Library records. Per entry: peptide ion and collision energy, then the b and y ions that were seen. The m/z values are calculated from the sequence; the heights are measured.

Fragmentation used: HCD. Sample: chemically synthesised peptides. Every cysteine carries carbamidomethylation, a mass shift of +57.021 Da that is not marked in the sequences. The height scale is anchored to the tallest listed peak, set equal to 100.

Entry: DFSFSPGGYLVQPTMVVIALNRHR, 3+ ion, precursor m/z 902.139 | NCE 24
175.119 3 y1
263.103 4 b2
350.135 10 b3
497.203 3 b4
584.235 15 b5
703.906 5 y12++
767.935 9 y13++
817.470 13 y14++
874.012 15 y15++
955.543 6 y16++
984.054 5 y17++
1012.565 8 y18++
1061.091 100 y19++
1104.607 27 y20++
1178.141 5 y21++
1221.657 3 y22++

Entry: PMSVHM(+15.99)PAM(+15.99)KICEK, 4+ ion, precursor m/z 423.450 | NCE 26
147.113 20 y1
229.101 12 b2
275.139 3 y4++
276.634 81 b5++
316.133 14 b3
331.502 10 y8+++
350.151 51 b6++
380.513 3 y9+++
412.704 7 y6++
415.201 16 b4
419.205 9 b11+++
426.200 16 y10+++
434.196 9 b8++
436.186 33 y3
448.222 9 y7++
459.223 3 y11+++
488.233 22 y12+++
496.749 100 y8++
507.714 3 b9++
531.913 39 y13+++
549.270 27 y4
552.260 28 b5
570.267 20 y9++
638.796 13 y10++
677.365 16 y5
688.330 7 y11++
699.295 7 b6
731.846 9 y12++
824.400 7 y6
895.438 3 y7
992.490 3 y8

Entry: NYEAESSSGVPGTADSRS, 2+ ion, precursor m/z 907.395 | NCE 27
262.151 1 y2
278.114 14 b2
349.183 9 y3
407.156 14 b3
464.210 3 y4
478.193 7 b4
535.247 3 y5
607.236 6 b5
636.295 1 y6
693.316 3 y7
694.268 3 b6
704.321 1 y15++
768.842 1 y16++
781.300 1 b7
790.369 100 y8
854.874 1 b17++
868.332 1 b8
925.353 3 b9
946.459 9 y10
1024.422 7 b10
1033.491 8 y11
1120.523 7 y12
1207.555 10 y13
1279.544 1 b13
1336.598 5 y14
1407.635 5 y15
1536.677 2 y16

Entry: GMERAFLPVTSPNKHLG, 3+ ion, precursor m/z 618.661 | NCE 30
189.123 13 y2
326.182 11 y3
333.190 15 y6++
346.663 4 b6++
376.706 13 y7++
403.205 16 b7++
427.230 16 y8++
451.731 54 b8++
454.277 4 y4
474.213 2 b4
501.265 6 b9++
525.291 29 y10++
551.789 6 b10++
581.833 35 y11++
665.373 37 y6
692.318 25 b6
752.405 21 y7
805.403 100 b7
833.430 7 b15++
853.453 38 y8
952.521 8 y9
1001.524 14 b9
1049.574 13 y10
1102.571 4 b10
1189.603 3 b11

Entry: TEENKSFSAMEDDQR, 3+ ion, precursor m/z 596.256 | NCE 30
175.119 8 y1
231.098 44 b2
303.178 54 y2
360.140 5 b3
397.161 10 y6++
418.204 20 y3
418.693 2 b7++
462.209 4 b8++
474.183 4 b4
497.727 3 b9++
533.231 52 y4
602.278 2 b5
657.293 9 y11++
662.274 100 y5
689.310 9 b6
714.315 7 y12++
778.836 24 y13++
793.315 66 y6
836.378 6 b7
843.357 6 y14++
864.352 26 y7
923.411 7 b8
951.384 25 y8
994.448 19 b9
1098.452 11 y9
1125.488 1 b10
1185.484 14 y10